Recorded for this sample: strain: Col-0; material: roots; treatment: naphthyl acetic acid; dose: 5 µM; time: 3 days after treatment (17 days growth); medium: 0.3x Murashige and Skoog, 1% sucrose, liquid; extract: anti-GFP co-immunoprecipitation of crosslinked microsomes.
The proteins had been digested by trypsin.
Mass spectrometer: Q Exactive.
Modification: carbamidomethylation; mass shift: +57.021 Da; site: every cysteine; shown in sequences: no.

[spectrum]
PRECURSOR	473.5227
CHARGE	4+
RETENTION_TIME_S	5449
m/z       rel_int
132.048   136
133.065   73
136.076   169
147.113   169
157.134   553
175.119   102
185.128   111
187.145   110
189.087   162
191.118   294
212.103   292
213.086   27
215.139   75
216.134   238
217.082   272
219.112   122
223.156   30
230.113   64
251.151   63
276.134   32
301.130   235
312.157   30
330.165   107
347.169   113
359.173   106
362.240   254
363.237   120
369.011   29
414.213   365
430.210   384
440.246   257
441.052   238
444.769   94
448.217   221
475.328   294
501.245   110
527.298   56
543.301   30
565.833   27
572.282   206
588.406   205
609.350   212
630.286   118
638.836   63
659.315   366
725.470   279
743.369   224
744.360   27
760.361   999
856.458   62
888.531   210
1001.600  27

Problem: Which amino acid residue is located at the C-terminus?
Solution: K, lysine.

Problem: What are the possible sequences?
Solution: AFQTILSEIYHIISKK [very strong]

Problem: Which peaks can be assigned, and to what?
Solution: 147.113 y1, 362.240 y3, 475.328 y4, 588.406 y5, 725.470 y6, 363.237 y6 2+, 888.531 y7, 444.769 y7 2+, 1001.600 y8, 565.833 y9 2+, 609.350 y10 2+, 219.112 b2, 347.169 b3, 448.217 b4, 430.210 b4-H2O, 543.301 b5-H2O, 191.118 a2, 312.157 internal-LSE-H2O, 330.165 internal-LSE, 414.213 internal-IYH, 527.298 internal-IYHI, 136.076 Imm-Y

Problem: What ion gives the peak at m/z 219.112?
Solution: m/z 219.112 = b2; the first 2 residues (AF), charge 1+.

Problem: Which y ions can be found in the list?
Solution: y1, y3, y4, y5, y6, y7, y8, y9 and y10.